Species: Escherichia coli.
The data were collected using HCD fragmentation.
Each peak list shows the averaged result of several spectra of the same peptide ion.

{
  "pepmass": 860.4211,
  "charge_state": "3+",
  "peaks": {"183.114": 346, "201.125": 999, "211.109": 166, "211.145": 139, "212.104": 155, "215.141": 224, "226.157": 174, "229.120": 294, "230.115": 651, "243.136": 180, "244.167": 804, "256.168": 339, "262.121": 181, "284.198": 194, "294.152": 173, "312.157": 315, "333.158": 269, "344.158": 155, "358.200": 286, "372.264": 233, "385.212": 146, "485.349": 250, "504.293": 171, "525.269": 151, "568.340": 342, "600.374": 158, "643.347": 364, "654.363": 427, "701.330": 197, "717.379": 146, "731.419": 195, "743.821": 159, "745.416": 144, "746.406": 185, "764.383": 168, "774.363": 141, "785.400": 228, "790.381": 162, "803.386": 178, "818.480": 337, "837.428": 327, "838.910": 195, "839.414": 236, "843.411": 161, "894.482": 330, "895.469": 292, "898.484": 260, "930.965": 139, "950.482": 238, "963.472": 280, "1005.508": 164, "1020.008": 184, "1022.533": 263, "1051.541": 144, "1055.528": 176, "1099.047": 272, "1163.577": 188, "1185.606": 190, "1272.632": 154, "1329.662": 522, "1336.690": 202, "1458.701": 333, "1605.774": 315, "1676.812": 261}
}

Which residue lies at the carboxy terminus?
Residue: lysine (K).

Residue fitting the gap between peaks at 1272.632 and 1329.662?
gap=57.030; residue=glycine (G); residue mass=57.021

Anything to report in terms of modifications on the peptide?
No.

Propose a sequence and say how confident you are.
EVTQNFALAFEGSYQYMDLKPK
P(correct): 99%

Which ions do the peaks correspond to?
201.125,a2+
211.109,b2-H2O+
212.104,int(TQ-H2O)
226.157,y2-H2O+
229.120,b2+
230.115,int(TQ)
244.167,y2+
256.168,int(ALA)
262.121,int(NF)
312.157,b3-H2O+
333.158,int(NFA)
344.158,int(TQN)
372.264,y3+
485.349,y4+
600.374,y5+
701.330,b6-H2O+
731.419,y6+
790.381,b7+
803.386,y13++
838.910,y14++
839.414,y14++ M+1
894.482,y7+
930.965,y16++
1005.508,y8-NH3+
1022.533,y8+
1185.606,y9+
1272.632,y10+
1329.662,y11+
1458.701,y12+
1605.774,y13+
1676.812,y14+

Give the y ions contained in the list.
y2, y3, y4, y5, y6, y7, y8, y9, y10, y11, y12, y13, y14 and y16.

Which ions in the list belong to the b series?
b2 and b7.